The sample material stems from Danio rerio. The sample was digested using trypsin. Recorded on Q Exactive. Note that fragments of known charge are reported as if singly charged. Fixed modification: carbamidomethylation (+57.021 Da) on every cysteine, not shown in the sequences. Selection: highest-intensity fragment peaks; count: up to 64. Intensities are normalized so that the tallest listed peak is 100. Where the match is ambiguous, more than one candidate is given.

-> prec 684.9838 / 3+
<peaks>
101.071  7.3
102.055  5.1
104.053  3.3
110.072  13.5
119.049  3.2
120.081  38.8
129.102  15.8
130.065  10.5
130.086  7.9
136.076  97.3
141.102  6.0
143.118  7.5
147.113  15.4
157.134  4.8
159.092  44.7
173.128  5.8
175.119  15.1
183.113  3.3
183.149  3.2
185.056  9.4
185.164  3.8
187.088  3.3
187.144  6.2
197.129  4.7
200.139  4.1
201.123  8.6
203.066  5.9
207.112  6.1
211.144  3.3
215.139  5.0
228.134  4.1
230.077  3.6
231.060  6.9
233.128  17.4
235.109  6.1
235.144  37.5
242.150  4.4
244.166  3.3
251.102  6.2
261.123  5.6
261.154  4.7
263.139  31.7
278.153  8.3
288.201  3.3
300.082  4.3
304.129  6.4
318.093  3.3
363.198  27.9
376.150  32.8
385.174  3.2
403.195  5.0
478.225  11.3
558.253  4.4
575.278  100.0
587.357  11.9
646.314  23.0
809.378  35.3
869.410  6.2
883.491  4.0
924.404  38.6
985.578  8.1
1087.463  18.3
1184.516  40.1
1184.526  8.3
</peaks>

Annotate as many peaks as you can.
120.081 -> imm F; 136.076 -> imm Y; 159.092 -> imm W; 175.119 -> y1; 207.112 -> SF-CO internal; 233.128 -> PY-CO internal; 235.109 -> SF internal; 235.144 -> a2; 261.123 -> PY internal; 263.139 -> b2; 363.198 -> y3; 376.150 -> PYD internal; 385.174 -> APDT internal; 478.225 -> y4; 558.253 -> y5-NH3; 575.278 -> y5; 646.314 -> y6; 809.378 -> y7; 924.404 -> y8; 1087.463 -> y9; 1184.526 -> y10

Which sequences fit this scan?
VYVSSFWPYDYAPDTSR
Conf.: confident, 99%

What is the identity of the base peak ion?
The ion at m/z 575.278 is y5, corresponding to the last 5 residues (PDTSR), charge 1+.